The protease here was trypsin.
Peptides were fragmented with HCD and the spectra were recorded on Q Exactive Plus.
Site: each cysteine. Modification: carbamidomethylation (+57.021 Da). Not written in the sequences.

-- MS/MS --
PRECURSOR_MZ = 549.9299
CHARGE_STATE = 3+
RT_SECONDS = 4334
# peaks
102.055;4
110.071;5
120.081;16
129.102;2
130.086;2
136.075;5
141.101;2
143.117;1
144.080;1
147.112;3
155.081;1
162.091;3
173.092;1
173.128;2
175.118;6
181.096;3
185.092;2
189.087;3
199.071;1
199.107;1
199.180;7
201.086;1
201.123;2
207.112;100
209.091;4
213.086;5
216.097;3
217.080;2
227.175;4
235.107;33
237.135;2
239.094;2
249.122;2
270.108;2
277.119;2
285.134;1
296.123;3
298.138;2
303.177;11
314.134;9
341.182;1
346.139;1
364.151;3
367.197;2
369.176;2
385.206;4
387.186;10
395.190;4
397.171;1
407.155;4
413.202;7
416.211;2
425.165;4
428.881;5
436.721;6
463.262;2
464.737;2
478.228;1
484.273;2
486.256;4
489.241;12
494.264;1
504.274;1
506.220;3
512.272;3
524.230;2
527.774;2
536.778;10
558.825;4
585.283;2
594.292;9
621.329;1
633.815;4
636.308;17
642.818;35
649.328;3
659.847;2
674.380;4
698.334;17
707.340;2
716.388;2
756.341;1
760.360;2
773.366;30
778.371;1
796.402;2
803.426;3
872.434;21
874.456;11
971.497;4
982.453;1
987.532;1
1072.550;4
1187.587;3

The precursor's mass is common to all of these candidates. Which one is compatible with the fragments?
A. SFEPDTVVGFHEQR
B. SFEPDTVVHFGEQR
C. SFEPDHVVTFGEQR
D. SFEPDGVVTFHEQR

SFEPDTVVHFGEQR, labeled B. The matched b and y ions number 16 for A, 18 for B, 13 for C and 10 for D.

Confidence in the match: very high
Explained peaks: 175.118 is y1, 303.177 is y2, 489.241 is y4, 636.308 is y5, 773.366 is y6, 387.186 is y6^2+, 872.434 is y7, 436.721 is y7^2+, 971.497 is y8, 486.256 is y8^2+, 1072.550 is y9, 536.778 is y9^2+, 1187.587 is y10, 594.292 is y10^2+, 642.818 is y11^2+, 428.881 is y11^3+, 707.340 is y12^2+, 235.107 is b2, 364.151 is b3, 756.341 is y6-NH3, 527.774 is y9-H2O^2+, 585.283 is y10-H2O^2+, 633.815 is y11-H2O^2+, 698.334 is y12-H2O^2+, 346.139 is b3-H2O, 207.112 is a2, 173.128 is TV-CO internal, 185.092 is PD-CO internal, 189.087 is DT-CO internal, 199.071 is DT-H2O internal, 201.123 is TV internal, 213.086 is PD internal, 217.080 is DT internal, 237.135 is VH internal, 249.122 is FE-CO internal, 277.119 is FE internal, 285.134 is HF internal, 296.123 is PDT-H2O internal, 314.134 is PDT internal, 413.202 is PDTV internal, 512.272 is PDTVV internal, 649.328 is PDTVVH internal, 102.055 is immonium E, 110.071 is immonium H, 120.081 is immonium F